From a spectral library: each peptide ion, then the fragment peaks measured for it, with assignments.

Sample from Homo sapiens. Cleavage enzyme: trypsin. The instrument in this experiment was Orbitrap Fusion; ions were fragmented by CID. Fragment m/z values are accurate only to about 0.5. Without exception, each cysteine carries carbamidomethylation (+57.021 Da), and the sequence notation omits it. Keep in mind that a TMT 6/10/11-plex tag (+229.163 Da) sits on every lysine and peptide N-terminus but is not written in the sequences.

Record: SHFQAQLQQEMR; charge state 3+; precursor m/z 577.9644
    "464.81","1.000" b6^2
    "546.30","0.831"
    "365.27","0.631" b4^2
    "563.06","0.450" y4
    "521.29","0.437" b7^2
    "400.83","0.385" b5^2
    "691.21","0.353" y5
    "566.33","0.351" y9^2
    "804.26","0.328" y6
    "454.27","0.309" b2
    "1003.59","0.259" y8
    "714.00","0.244" b10^2
    "409.51","0.227"
    "560.07","0.203"
    "556.86","0.200"
    "601.26","0.200" b3
    "568.65","0.167"
    "818.68","0.159"
    "572.01","0.158" p-H2O^3
    "569.47","0.152"
    "932.10","0.139"
    "450.73","0.133"
    "550.29","0.127"
    "640.09","0.119"
    "542.48","0.118"
    "561.38","0.116"
    "306.31","0.115" y2
    "351.20","0.111"
    "463.22","0.108"
    "376.25","0.107"
    "729.40","0.104" b4
    "705.59","0.103"
    "456.27","0.097"
    "800.26","0.097" b5
    "309.84","0.094"
    "692.18","0.090" y5 M+1
    "473.24","0.087"
    "612.40","0.085"
    "555.30","0.082"
    "551.96","0.080"
    "564.25","0.077" y4 M+1
    "548.97","0.077"
    "779.51","0.077" b11^2
    "805.27","0.075" y6 M+1
    "435.15","0.075" y3
    "819.93","0.073"
    "649.32","0.069" b9^2
    "674.31","0.068"
    "455.25","0.066" b2 M+1
    "402.95","0.065" y6^2
    "717.70","0.064"
    "507.61","0.062"
    "585.33","0.056" b8^2
    "457.80","0.054"
    "513.20","0.051"
    "502.04","0.051"
    "602.28","0.051" b3 M+1
    "986.10","0.051"
    "504.19","0.050"
    "336.41","0.050"
    "635.64","0.049"
    "337.38","0.047"
    "933.20","0.047"
    "765.55","0.046"
Estimated probability: 99%